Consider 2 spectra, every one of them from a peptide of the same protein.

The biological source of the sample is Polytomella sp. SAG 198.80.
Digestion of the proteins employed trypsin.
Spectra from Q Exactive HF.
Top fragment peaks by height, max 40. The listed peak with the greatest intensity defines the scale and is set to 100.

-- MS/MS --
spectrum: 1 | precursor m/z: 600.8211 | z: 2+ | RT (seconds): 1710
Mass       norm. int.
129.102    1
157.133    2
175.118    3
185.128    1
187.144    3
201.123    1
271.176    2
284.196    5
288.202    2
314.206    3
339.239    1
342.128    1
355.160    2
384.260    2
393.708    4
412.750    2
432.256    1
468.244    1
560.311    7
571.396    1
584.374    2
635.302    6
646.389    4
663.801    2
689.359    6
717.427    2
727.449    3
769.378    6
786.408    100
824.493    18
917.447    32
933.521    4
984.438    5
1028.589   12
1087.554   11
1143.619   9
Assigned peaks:
175.12  y1 +R
432.26  y4 +LGS
560.31  y5 +Q
689.36  y6 +E
786.41  y7 +P
393.71  y7++
917.45  y8 +M
1087.55  y10 +GI
284.20  b3 +LGI
355.16  internal-PEQ
468.24  internal-PEQL
Candidates:
1) LGIMPEQLGSR (0.99)

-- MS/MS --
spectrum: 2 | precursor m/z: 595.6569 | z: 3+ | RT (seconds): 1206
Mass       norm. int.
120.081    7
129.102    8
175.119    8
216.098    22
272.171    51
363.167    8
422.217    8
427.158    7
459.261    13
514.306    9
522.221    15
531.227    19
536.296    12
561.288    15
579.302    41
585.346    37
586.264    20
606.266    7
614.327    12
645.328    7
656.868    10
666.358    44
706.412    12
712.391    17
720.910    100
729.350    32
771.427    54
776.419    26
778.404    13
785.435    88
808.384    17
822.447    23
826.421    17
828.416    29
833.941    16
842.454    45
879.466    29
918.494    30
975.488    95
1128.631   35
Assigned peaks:
514.31  y4
585.35  y5 +A
771.43  y6 +W
918.49  y7 +F
1128.63  y9 +PI
720.91  y12++ +GVR
785.44  y13++ +E
842.45  y14++ +N
216.10  b2 +TN
129.10  y1-H2O
833.94  y14-NH3++
120.08  immonium F
Candidates:
1) TNEGVRPIFWANRPK (0.99)

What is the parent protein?
MTHFR SAM-binding regulatory domain-containing protein (PPAR00522_LOCUS14581, A0A7S0YJX9, Polytomella parva).

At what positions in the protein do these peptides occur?
LGIMPEQLGSR (300-310), TNEGVRPIFWANRPK (325-339).

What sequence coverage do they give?
Of the 629 residues in the protein, the peptides cover 26, or 4%.